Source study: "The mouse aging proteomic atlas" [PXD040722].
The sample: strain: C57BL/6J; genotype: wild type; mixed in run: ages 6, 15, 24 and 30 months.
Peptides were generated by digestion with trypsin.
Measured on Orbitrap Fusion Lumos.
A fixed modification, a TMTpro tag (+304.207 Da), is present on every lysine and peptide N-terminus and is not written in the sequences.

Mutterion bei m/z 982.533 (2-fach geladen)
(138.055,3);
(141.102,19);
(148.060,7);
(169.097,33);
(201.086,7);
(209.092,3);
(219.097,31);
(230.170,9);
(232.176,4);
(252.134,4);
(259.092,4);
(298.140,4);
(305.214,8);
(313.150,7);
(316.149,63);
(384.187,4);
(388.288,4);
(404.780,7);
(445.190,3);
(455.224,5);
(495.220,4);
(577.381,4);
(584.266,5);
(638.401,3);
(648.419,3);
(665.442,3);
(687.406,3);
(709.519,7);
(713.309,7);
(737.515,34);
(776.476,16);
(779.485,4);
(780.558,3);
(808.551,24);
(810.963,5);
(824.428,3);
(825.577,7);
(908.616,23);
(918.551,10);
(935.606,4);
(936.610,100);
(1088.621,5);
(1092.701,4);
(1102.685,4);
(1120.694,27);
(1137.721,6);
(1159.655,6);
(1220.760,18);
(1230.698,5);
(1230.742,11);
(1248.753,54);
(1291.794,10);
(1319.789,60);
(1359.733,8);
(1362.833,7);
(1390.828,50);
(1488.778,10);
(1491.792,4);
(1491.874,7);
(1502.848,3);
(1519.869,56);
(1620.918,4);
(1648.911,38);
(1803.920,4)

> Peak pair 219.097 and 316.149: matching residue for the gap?
Gap: 97.052 | Match: proline (P) | Residue mass: 97.053

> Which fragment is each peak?
internal PA-28 141.10; y1 148.06; internal PA 169.10; y2-18 201.09; y2 219.10; internal EE 259.09; y3-18 298.14; tag ion 305.21; internal QPS 313.15; y3 316.15; internal AQPS 384.19; y4 445.19; internal PSQAA 455.22; internal PSQAAE 584.27; b8-17^2+ 687.41; a1 709.52; b1 737.52; a2 780.56; b2 808.55; a3 908.62; b3 936.61; a5 1092.70; b5-18 1102.69; b5 1120.69; a6 1220.76; b6-18 1230.74; b6 1248.75; a7 1291.79; b7 1319.79; a8 1362.83; b8 1390.83; a9 1491.87; b9-17 1502.85; b9 1519.87; a10 1620.92; b10 1648.91

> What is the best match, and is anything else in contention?
KAQPSQAAEEPAE [99%]

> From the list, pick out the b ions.
b1, b2, b3, b5, b6, b7, b8, b9 and b10.

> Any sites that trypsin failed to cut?
The chain stayed uncut after K1, which makes 1.